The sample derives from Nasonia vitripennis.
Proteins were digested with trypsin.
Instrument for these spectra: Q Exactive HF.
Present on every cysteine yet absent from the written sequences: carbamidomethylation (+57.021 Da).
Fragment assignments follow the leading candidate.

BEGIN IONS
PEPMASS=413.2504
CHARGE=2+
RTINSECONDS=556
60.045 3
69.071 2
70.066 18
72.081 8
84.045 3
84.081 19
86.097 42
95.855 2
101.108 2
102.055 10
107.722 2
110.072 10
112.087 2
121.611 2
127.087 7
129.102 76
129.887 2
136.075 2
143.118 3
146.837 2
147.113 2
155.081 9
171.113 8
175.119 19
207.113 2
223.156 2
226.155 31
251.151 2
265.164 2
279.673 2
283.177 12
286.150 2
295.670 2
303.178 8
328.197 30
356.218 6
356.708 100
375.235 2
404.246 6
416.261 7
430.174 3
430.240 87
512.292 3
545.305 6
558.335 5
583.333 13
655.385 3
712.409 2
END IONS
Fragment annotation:
356.71  y7^2+
430.24  y4
86.10  imm(L/I)
226.16  int. PK
328.20  y6^2+
84.08  imm(K-NH3)
175.12  y1
70.07  imm(P)
283.18  int. GPK
155.08  int. GP
171.11  b2
127.09  int. GP-CO
404.25  precursor-H2O^2+
558.34  y5
60.05  imm(S)
655.39  y6
143.12  a2
207.11  y4-NH3^2+
279.67  y5^2+
112.09  imm(R-NH3)
101.11  imm(K)
712.41  y7
Putative IDs:
1. IGPKPASR - very high
Theoretical neutral mass: 824.4868 Da | Mass error: -0.7 ppm | Bond coverage: 5 of 7 | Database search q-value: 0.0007 | Observed mass: 824.486 Da | Residues whose order the peaks leave open: P5-S7